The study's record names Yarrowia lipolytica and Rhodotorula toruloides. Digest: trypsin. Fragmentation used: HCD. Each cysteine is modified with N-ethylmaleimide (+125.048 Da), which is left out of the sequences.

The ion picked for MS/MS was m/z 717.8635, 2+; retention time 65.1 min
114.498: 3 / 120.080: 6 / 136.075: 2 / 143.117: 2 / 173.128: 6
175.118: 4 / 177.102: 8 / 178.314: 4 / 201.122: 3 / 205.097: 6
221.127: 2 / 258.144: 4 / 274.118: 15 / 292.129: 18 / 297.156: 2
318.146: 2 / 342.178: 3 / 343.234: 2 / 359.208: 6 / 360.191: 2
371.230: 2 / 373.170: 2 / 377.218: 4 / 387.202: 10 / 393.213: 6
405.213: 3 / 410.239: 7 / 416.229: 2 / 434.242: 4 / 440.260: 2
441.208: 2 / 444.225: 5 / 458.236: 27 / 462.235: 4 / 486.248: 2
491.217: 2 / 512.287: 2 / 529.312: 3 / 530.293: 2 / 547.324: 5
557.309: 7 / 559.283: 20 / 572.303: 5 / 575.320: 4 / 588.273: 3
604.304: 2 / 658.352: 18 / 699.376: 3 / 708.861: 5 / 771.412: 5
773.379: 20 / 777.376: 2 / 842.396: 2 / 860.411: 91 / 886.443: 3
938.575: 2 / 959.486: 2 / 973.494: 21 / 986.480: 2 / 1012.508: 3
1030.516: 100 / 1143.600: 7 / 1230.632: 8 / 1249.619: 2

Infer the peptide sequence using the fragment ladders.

Precursor m/z 717.8635, charge 2+, neutral mass 1433.712 Da.

Reading from the C-terminal end, the y series starts at water plus a proton (19.018):
y1 175.118: +156.100 = R
y? 458.236: +283.118 = a mass that would fit P + W
y? 559.283: +101.047 = T
y? 658.352: +99.069 = V
y? 773.379: +115.027 = D
y? 860.411: +87.032 = S
y? 973.494: +113.083 = L/I
y? 1030.516: +57.022 = G
y? 1143.600: +113.084 = L/I
y? 1230.632: +87.032 = S
MH+ exceeds the last y ion by 204.09, corresponding to a mass that would fit F + G

b series | from N-terminus | start H+ (1.007):
b2 205.097: +204.090 = a mass that would fit F + G
b3 292.129: +87.032 = S
b4 405.213: +113.084 = L/I
b5 462.235: +57.022 = G
b6 575.320: +113.085 = L/I
b8 777.376: +202.056 = a mass that would fit D + S

Combined: {204.090}SLGLSDVT{283.118}R. These steps give only the mass of each gap. L stands for leucine or isoleucine, which have the same mass.

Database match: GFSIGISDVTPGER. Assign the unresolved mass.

- GF: calculated 204.090, observed 204.090
- PGE: calculated 283.117, observed 283.118
Peptide mass: 1433.715 Da (calculated).

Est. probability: 99%
Fragment annotation:
| m/z | ion |
|---|---|
| 175.118 | y1 |
| 458.236 | y4 |
| 559.283 | y5 |
| 658.352 | y6 |
| 773.379 | y7 |
| 860.411 | y8 |
| 973.494 | y9 |
| 1030.516 | y10 |
| 1143.600 | y11 |
| 572.303 | y11 2+ |
| 1230.632 | y12 |
| 205.097 | b2 |
| 292.129 | b3 |
| 405.213 | b4 |
| 462.235 | b5 |
| 575.320 | b6 |
| 777.376 | b8 |
| 441.208 | y4-NH3 |
| 842.396 | y8-H2O |
| 1012.508 | y10-H2O |
| 274.118 | b3-H2O |
| 387.202 | b4-H2O |
| 444.225 | b5-H2O |
| 557.309 | b6-H2O |
| 959.486 | b10-H2O |
| 177.102 | a2 |
| 377.218 | a4 |
| 434.242 | a5 |
| 547.324 | a6 |
| 708.861 | p-H2O 2+ |
| 173.128 | internal SI-CO |
| 201.122 | internal SI |
| 258.144 | internal SIG |
| 371.230 | internal SIGI |
| 373.170 | internal GISD |
| 120.080 | immonium F |